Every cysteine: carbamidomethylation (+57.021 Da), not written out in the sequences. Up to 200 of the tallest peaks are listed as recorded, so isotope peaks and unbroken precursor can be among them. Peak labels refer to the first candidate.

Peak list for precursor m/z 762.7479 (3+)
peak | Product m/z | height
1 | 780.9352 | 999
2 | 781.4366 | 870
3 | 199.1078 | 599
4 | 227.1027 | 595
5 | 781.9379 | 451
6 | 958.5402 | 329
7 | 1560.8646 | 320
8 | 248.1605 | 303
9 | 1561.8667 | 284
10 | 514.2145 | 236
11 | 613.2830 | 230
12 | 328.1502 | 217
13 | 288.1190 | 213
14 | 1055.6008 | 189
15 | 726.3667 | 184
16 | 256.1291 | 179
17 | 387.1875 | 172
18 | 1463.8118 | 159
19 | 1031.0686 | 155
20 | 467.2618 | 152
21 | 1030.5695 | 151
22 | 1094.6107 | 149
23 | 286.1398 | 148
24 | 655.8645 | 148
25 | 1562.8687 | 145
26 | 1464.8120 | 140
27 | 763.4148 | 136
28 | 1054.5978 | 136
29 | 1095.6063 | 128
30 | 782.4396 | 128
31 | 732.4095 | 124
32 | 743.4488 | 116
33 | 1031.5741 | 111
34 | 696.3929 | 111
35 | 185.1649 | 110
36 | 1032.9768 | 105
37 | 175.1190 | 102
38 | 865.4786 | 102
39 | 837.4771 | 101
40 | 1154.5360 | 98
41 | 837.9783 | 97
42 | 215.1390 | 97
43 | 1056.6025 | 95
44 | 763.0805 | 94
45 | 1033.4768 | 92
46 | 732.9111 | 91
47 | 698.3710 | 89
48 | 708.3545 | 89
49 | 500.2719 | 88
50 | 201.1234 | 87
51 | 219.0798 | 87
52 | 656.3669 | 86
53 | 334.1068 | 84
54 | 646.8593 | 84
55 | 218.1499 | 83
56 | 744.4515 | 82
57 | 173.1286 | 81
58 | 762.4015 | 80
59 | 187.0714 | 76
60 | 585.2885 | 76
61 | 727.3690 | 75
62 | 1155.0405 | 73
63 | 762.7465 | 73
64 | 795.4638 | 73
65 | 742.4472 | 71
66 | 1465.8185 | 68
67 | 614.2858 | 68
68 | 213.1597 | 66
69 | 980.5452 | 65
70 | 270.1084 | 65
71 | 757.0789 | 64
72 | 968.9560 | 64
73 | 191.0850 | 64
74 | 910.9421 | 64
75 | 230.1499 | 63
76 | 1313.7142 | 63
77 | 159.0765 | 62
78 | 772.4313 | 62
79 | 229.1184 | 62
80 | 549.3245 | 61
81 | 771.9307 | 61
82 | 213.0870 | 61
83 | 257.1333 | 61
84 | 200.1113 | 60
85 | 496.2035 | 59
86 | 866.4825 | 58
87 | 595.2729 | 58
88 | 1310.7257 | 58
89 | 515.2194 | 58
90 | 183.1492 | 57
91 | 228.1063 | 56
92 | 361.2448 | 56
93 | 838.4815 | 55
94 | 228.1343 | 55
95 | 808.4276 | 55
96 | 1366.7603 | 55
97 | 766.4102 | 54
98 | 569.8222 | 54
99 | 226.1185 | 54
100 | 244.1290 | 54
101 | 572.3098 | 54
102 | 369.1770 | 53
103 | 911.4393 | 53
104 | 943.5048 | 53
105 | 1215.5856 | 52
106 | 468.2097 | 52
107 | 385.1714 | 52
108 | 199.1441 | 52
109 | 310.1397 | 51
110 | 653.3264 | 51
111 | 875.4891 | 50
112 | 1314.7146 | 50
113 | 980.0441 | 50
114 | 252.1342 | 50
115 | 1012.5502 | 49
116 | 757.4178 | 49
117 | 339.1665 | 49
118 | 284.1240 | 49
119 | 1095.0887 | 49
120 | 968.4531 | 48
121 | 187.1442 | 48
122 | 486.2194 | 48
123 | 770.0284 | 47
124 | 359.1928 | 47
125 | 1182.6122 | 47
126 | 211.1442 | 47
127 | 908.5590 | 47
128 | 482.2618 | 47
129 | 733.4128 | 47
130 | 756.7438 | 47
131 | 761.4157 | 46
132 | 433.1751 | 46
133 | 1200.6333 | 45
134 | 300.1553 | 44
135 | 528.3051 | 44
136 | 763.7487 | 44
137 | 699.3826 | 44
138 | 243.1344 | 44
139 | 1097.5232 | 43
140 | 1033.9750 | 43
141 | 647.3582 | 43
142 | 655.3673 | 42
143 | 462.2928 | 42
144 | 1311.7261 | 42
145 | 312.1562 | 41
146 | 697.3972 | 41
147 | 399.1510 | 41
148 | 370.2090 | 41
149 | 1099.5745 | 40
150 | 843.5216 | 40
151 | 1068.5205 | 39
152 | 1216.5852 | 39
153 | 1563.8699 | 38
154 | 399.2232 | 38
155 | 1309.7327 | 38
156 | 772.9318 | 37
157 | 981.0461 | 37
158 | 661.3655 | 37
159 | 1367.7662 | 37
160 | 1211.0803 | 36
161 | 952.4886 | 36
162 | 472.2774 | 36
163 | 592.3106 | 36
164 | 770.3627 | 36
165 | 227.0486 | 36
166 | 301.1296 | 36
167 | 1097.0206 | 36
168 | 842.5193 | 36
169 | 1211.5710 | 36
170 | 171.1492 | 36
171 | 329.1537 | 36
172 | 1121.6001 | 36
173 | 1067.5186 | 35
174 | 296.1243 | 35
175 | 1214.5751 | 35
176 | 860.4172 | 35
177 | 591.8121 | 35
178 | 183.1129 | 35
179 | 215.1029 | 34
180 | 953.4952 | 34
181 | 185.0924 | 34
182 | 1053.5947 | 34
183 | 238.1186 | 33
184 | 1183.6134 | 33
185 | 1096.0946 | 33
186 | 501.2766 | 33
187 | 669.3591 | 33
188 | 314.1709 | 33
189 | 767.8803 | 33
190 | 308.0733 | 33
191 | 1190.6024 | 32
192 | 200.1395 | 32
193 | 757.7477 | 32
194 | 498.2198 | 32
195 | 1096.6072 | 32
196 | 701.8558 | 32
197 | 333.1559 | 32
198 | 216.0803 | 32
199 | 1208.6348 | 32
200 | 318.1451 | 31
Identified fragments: 248.1605 -> y2, 361.2448 -> y3, 462.2928 -> y4, 549.3245 -> y5, 696.3929 -> y6, 795.4638 -> y7, 1094.6107 -> y10, 1309.7327 -> y12, 655.3673 -> y12^2+, 1366.7603 -> y13, 1463.8118 -> y14, 732.4095 -> y14^2+, 1560.8646 -> y15, 780.9352 -> y15^2+, 837.4771 -> y16^2+, 980.0441 -> y19^2+, 1030.5695 -> y20^2+, 1095.0887 -> y21^2+, 227.1027 -> b2, 328.1502 -> b3, 385.1714 -> b4, 514.2145 -> b5, 613.2830 -> b6, 726.3667 -> b7, 230.1499 -> y2-H2O, 646.8593 -> y12-NH3^2+, 771.9307 -> y15-H2O^2+, 310.1397 -> b3-H2O, 496.2035 -> b5-H2O, 595.2729 -> b6-H2O, 708.3545 -> b7-H2O, 199.1078 -> a2, 300.1553 -> a3, 486.2194 -> a5, 585.2885 -> a6, 698.3710 -> a7, 756.7438 -> precursor-H2O^3+, 762.7465 -> precursor^3+, 159.0765 -> internal-TG, 183.1492 -> internal-LP-CO, 185.1649 -> internal-VL-CO, 187.0714 -> internal-GE, 187.1442 -> internal-TI-CO, 201.1234 -> internal-EV-CO, 211.1442 -> internal-LP, 213.1597 -> internal-VL, 215.1390 -> internal-TI, 229.1184 -> internal-EV, 243.1344 -> internal-EL, 252.1342 -> internal-PPG, 270.1084 -> internal-ETG-H2O, 286.1398 -> internal-GEV, 288.1190 -> internal-ETG, 339.1665 -> internal-PPGS, 370.2090 -> internal-PGSK, 387.1875 -> internal-TGEV, 399.2232 -> internal-GEVL, 467.2618 -> internal-PPGSK, 200.1113 -> a2 iso1, 228.1063 -> b2 iso1, 329.1537 -> b3 iso1, 515.2194 -> b5 iso1, 614.2858 -> b6 iso1, 647.3582 -> y12-NH3^2+ iso1, 697.3972 -> y6 iso1, 727.3690 -> b7 iso1, 732.9111 -> y14^2+ iso1, 733.4128 -> y14^2+ iso2, 757.0789 -> precursor-H2O^3+ iso1, 757.4178 -> precursor-H2O^3+ iso2, 757.7477 -> precursor-H2O^3+ iso3, 763.0805 -> precursor^3+ iso1, 763.4148 -> precursor^3+ iso2, 763.7487 -> precursor^3+ iso3, 772.4313 -> y15-H2O^2+ iso1, 772.9318 -> y15-H2O^2+ iso2, 781.4366 -> y15^2+ iso1, 781.9379 -> y15^2+ iso2, 782.4396 -> y15^2+ iso3, 837.9783 -> y16^2+ iso1, 838.4815 -> y16^2+ iso2, 980.5452 -> y19^2+ iso1, 981.0461 -> y19^2+ iso2, 1031.0686 -> y20^2+ iso1, 1031.5741 -> y20^2+ iso2, 1095.6063 -> y10 iso1, 1096.6072 -> y10 iso2, 1310.7257 -> y12 iso1, 1311.7261 -> y12 iso2, 1367.7662 -> y13 iso1, 1464.8120 -> y14 iso1, 1465.8185 -> y14 iso2, 1561.8667 -> y15 iso1, 1562.8687 -> y15 iso2, 1563.8699 -> y15 iso3
Possible peptides:
1. PETGEVLPPGSKGELVFSTITK	99%
Modified residues: none
Elemental formula: C103H168N24O34
Monoisotopic mass: 2285.2155 Da
Error: +2.8 ppm
Explained intensity: 66%
Source protein: Phenylacetate-coenzyme A ligase (Cthe_0615, A3DD21)
Location: 269-290
Organism: Acetivibrio thermocellus
Precursor neutral mass: 2285.222 Da

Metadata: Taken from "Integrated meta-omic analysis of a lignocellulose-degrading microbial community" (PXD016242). Recorded for this sample: organism: SEM1b microbial consortium (Ruminiclostridium thermocellum, Coprothermobacter proteolyticus, Methanothermobacter thermautotrophicus and others); material: cells from culture; medium: spruce cellulose medium; time: 23 h. Enzyme used for proteolysis: trypsin. Instrument and fragmentation method: Q Exactive, HCD.